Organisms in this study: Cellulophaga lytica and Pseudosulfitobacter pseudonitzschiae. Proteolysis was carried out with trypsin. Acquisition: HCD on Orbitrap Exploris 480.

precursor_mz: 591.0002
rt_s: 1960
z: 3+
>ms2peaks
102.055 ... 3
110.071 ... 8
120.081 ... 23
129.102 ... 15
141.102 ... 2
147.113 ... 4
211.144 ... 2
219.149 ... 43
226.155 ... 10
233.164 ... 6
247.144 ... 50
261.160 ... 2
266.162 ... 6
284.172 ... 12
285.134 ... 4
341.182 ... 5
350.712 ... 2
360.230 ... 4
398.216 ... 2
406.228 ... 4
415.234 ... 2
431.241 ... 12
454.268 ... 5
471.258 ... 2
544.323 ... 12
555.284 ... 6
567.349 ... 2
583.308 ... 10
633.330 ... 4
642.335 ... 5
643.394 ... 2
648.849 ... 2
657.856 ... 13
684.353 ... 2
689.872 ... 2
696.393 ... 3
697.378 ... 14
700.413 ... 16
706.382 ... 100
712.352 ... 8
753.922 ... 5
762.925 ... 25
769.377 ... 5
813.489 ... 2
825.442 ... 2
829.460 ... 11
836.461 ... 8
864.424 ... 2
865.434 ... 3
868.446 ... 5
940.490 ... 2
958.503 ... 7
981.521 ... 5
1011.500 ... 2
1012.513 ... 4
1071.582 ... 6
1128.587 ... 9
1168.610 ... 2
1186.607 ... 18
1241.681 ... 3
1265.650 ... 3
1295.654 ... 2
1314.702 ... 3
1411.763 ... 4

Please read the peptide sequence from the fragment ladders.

The neutral mass calculated from the precursor m/z 591.0002 and charge 3+ is 1769.979 Da.

y ions read from the C-terminal end; the starting point is water plus a proton (19.018):
y1 147.113: +128.095 = K
y2 284.172: +137.059 = H
y3 431.241: +147.069 = F
y4 544.323: +113.082 = L/I
y5 643.394: +99.071 = V
y(n) 829.460: +186.066 = a mass that would fit W, or A + D, or E + G
y(n) 958.503: +129.043 = E
y(n) 1186.607: +228.104 = a mass that would fit D + L/I, or E + V, or M + P, or N + N
y(n) 1314.702: +128.095 = K
y(n) 1411.763: +97.061 = P
Subtracting the last y ion from MH+: 359.22 = unidentified residues

b ions, from the N-terminus, starting at a proton (1.007):
b2 247.144: +246.137 = a mass that would fit F + V
b3 360.230: +113.086 = L/I
b(n) 700.413: +340.183 = unidentified residues
b(n) 813.489: +113.076 = L/I
b(n) 1071.582: +258.093 = possibly E + E
b(n) 1128.587: +57.005 = G

From b 700.413, y 1186.607 and the neutral mass: 115.03 = D
From b 1071.582, y 829.460 and the neutral mass: 129.05 = E

From these steps alone: (246.137 Da)LPKDLEEGVLFHK. I and L are not distinguished.

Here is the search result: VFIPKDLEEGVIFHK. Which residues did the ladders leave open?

Gap 246.137 -> VF (246.137)
Whole peptide: calculated 1769.972 Da, measured 1769.979.

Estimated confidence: 0.99
Fragment assignments:
| m/z | ion |
|---|---|
| 102.055 | imm(E) |
| 110.071 | imm(H) |
| 120.081 | imm(F) |
| 129.102 | y1-H2O |
| 147.113 | y1 |
| 211.144 | int(IP) |
| 219.149 | a2 |
| 226.155 | int(PK) |
| 233.164 | int(FI-CO) |
| 247.144 | b2 |
| 261.160 | int(FI) |
| 266.162 | y2-H2O |
| 284.172 | y2 |
| 285.134 | int(FH) |
| 341.182 | int(PKD) |
| 360.230 | b3 |
| 398.216 | int(IFH) |
| 406.228 | y7-H2O++ |
| 415.234 | y7++ |
| 431.241 | y3 |
| 454.268 | int(IPKD) |
| 471.258 | y12+++ |
| 544.323 | y4 |
| 583.308 | int(PKDLE) |
| 643.394 | y5 |
| 648.849 | y11-H2O++ |
| 657.856 | y11++ |
| 697.378 | y12-H2O++ |
| 700.413 | b6 |
| 706.382 | y12++ |
| 712.352 | int(PKDLEE) |
| 753.922 | y13-H2O++ |
| 762.925 | y13++ |
| 813.489 | b7 |
| 829.460 | y7 |
| 836.461 | y14++ |
| 940.490 | y8-H2O |
| 958.503 | y8 |
| 1071.582 | b9 |
| 1128.587 | b10 |
| 1168.610 | y10-H2O |
| 1186.607 | y10 |
| 1314.702 | y11 |
| 1411.763 | y12 |